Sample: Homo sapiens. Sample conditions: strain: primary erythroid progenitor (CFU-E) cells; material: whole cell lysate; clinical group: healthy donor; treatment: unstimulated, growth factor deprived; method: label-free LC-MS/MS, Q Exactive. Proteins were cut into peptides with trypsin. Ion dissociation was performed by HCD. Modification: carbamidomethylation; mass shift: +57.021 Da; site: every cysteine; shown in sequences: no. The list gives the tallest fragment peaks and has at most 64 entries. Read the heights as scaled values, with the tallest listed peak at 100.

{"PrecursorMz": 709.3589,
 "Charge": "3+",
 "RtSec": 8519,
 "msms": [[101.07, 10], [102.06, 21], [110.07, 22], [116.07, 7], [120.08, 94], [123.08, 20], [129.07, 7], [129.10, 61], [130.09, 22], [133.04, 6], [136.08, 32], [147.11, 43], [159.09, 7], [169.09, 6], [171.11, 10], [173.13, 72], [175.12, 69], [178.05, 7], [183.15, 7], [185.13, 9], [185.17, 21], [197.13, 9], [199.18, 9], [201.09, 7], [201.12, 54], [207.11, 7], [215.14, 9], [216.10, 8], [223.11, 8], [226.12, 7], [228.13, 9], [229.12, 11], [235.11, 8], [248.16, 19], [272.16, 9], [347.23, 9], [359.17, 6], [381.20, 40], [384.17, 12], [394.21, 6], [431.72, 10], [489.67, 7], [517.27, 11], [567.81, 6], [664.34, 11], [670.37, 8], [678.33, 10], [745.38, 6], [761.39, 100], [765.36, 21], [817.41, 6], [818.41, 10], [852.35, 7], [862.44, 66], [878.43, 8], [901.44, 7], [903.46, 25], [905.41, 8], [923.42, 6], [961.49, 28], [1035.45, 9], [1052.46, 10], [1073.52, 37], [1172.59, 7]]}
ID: SIAANM(+15.99)TFAEIVTPFNIDR - 0.99
Elemental formula: C94H148N24O30S | Monoisotopic mass: 2125.0514 Da | Error: +1.6 ppm | Intensity explained: 53% | Protein: DNA-directed RNA polymerase II subunit RPB1 (POLR2A, P24928) | Species: Homo sapiens | Order not shown by the fragments: S1-I2, A4-A9, N16-D18
Ion assignments:
  761.39 y(6)
  120.08 imm F
  173.13 a(2)
  175.12 y(1)
  862.44 y(7)
  201.12 b(2)
  381.20 y(6)++
  961.49 y(8)
  102.06 imm E
  664.34 y(5)
  517.27 y(4)
  229.12 int ID
  431.72 y(7)++
  1052.46 b(10)
  1035.45 b(10)-NH3
  228.13 int NI
  185.13 int IA
  272.16 b(3)
  905.41 b(9)-H2O
  201.09 int AE
  923.42 b(9)